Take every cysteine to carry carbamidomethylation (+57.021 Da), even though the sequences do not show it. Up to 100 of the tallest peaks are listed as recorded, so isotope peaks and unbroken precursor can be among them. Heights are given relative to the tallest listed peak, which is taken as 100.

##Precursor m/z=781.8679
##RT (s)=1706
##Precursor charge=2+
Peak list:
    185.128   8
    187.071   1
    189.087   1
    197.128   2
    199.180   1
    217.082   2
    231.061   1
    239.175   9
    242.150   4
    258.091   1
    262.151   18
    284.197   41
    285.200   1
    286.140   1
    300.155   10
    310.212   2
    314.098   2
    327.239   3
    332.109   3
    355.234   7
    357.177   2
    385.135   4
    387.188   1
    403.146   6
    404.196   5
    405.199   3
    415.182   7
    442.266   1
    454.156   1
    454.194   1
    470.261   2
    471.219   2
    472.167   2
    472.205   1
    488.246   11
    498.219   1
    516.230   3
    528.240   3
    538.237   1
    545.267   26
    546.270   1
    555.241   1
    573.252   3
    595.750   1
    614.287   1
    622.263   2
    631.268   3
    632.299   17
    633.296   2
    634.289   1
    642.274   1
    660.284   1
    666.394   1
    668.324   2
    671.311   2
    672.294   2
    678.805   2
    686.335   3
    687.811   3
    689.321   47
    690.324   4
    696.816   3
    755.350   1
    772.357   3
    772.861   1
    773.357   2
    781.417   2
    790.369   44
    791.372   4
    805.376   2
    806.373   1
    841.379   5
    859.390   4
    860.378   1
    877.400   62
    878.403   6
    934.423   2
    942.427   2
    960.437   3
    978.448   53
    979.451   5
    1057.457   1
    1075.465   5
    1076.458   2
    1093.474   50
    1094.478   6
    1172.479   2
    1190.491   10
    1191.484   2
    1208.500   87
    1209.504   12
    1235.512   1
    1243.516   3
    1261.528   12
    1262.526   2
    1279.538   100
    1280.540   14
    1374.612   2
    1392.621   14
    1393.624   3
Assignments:
m/z 262.15: y2
m/z 488.25: y4
m/z 545.27: y5
m/z 632.30: y6
m/z 689.32: y7
m/z 790.37: y8
m/z 877.40: y9
m/z 978.45: y10
m/z 1093.47: y11
m/z 1208.50: y12
m/z 1279.54: y13
m/z 1392.62: y14
m/z 696.82: y14++
m/z 284.20: b3
m/z 355.23: b4
m/z 470.26: b5
m/z 686.34: b7
m/z 471.22: y4-NH3
m/z 528.24: y5-NH3
m/z 614.29: y6-H2O
m/z 671.31: y7-H2O
m/z 672.29: y7-NH3
m/z 772.36: y8-H2O
m/z 859.39: y9-H2O
m/z 860.38: y9-NH3
m/z 960.44: y10-H2O
m/z 1075.47: y11-H2O
m/z 538.24: y11-H2O++
m/z 1190.49: y12-H2O
m/z 595.75: y12-H2O++
m/z 1261.53: y13-H2O
m/z 631.27: y13-H2O++
m/z 1374.61: y14-H2O
m/z 687.81: y14-H2O++
m/z 668.32: b7-H2O
m/z 755.35: b8-H2O
m/z 327.24: a4
m/z 442.27: a5
m/z 185.13: internal IA
m/z 187.07: internal AD
m/z 189.09: internal TS
m/z 217.08: internal DT
m/z 231.06: internal DD
m/z 300.16: internal IAD
m/z 314.10: internal DDT-H2O
m/z 332.11: internal DDT
m/z 403.15: internal ADDT
m/z 415.18: internal IADD
m/z 285.20: b3 isotope
m/z 546.27: y5 isotope
m/z 690.32: y7 isotope
m/z 773.36: y8-H2O isotope
m/z 791.37: y8 isotope
m/z 878.40: y9 isotope
m/z 979.45: y10 isotope
m/z 1094.48: y11 isotope
m/z 1209.50: y12 isotope
m/z 1262.53: y13-H2O isotope
m/z 1280.54: y13 isotope
m/z 1393.62: y14 isotope
Call: GIIADDTSTGSGPESR (firm)
Mass error: -0.5 ppm
Explained intensity: 90%
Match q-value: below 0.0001
Organism: Chaetomium thermophilum
Neutral mass: 1561.721 Da

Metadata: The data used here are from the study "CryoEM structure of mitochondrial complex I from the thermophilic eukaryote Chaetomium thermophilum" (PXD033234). The sample under study is from Thermochaetoides thermophila. The sample: material: purified mitochondrial complex I. For digestion, trypsin was used. Fragment spectra were generated by HCD and measured on Orbitrap Fusion Lumos.